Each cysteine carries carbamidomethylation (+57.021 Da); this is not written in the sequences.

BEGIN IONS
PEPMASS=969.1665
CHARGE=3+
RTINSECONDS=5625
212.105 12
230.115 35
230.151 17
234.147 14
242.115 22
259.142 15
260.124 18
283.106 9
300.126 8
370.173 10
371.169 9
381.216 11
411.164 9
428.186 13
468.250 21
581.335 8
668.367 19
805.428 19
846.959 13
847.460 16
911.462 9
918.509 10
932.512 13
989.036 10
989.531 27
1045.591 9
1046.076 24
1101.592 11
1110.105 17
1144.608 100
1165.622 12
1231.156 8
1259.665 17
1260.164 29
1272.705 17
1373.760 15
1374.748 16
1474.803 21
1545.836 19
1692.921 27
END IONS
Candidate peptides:
1. SATQGNQQIN[+0.9840]AVFATTKPEIHSLSFSK, 0.35
2. SATQGN[+0.9840]QQINAVFATTKPEIHSLSFSK, 0.30
3. SATQGNQQ[+0.9840]INAVFATTKPEIHSLSFSK, 0.20
4. SATQGNQ[+0.9840]QINAVFATTKPEIHSLSFSK, 0.05
The site of the modification is ambiguous.
Peaks accounted for (first sequence): 234.147 = y2 +SK; 381.216 = y3 +F; 468.250 = y4 +S; 581.335 = y5 +L; 668.367 = y6 +S; 805.428 = y7 +H; 918.509 = y8 +I; 1144.608 = y10 +PE; 1272.705 = y11 +K; 1373.760 = y12 +T; 1474.803 = y13 +T; 1545.836 = y14 +A; 1692.921 = y15 +F; 846.959 = y15++; 989.531 = y18++ +N[+0.9840]AV; 1046.076 = y19++ +I; 1110.105 = y20++ +Q; 1231.156 = y22++ +NQ; 1259.665 = y23++ +G; 260.124 = b3 +SAT; 1101.592 = y20-NH3++; 1165.622 = y21-NH3++; 242.115 = b3-H2O; 370.173 = b4-H2O; 428.186 = b5-NH3; 212.105 = int. TQ-H2O; 230.115 = int. TQ; 230.151 = int. TK; 371.169 = int. NQQ; 847.460 = y15++ isotope; 1260.164 = y23++ isotope

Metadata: Derived from Bombyx mori. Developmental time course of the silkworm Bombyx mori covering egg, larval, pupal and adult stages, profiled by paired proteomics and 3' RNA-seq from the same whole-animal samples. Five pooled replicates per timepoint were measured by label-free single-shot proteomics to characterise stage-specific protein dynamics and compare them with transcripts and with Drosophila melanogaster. Sample conditions: material: whole animal; time: egg, freshly laid (white); stage: egg. Cleaved with trypsin. The fragmentation method was HCD, and the measurements were made on Orbitrap Exploris 480.